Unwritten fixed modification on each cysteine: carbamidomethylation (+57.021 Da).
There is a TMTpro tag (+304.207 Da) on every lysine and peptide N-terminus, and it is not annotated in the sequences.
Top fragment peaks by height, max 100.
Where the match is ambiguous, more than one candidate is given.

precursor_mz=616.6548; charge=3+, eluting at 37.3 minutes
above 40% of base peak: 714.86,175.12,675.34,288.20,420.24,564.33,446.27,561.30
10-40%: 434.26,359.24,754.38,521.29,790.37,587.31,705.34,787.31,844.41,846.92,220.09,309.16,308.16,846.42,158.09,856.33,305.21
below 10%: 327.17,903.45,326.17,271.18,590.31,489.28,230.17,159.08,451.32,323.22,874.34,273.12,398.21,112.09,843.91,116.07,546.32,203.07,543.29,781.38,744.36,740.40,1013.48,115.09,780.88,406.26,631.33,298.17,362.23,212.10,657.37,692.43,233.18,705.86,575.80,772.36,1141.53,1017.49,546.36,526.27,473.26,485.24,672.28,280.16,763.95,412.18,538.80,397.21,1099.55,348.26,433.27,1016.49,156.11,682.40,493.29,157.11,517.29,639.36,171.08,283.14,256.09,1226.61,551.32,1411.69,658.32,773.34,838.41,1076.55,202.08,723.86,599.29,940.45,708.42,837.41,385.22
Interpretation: DPNTGRLN[+0.9840]GESNLR
Confidence: almost certain
Mods: deamidation on N8
Theoretical neutral mass: 1846.9458 Da
Mass error: -1.7 ppm
Share of listed intensity explained: 49%
Backbone bonds with an ion: 10 of 13
Measured neutral mass: 1846.943 Da
Residues whose order the peaks leave open: T4-R6, G9-E10
Peak identities: 714.86 y13++, 175.12 y1, 675.34 y6, 288.20 y2, 420.24 b1, 521.29 b7-NH3++, 790.37 y7, 587.31 b8++, 158.09 y1-NH3, 305.21 cleaved tag, 903.45 y8, 271.18 y2-NH3, 489.28 y4, 159.08 int(TG), 273.12 int(NTG), 112.09 immonium R-NH3, 781.38 b12++ M+1, 780.88 b12++, 631.33 b3, 212.10 int(PN), 705.86 y13-H2O++, 772.36 y7-H2O, 526.27 int(PNTGR), 473.26 b6++, 1099.55 y10-NH3, 157.11 y1-H2O, 517.29 b2, 639.36 int(PNTGRL), 1411.69 y13-NH3, 773.34 y7-NH3, 202.08 int(SN), 723.86 b11++, 385.22 y3-NH3

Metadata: The sample was obtained from Homo sapiens. Proteolysis: trypsin. The peptide ions were fragmented by HCD; the mass spectrometer was Orbitrap Exploris 480.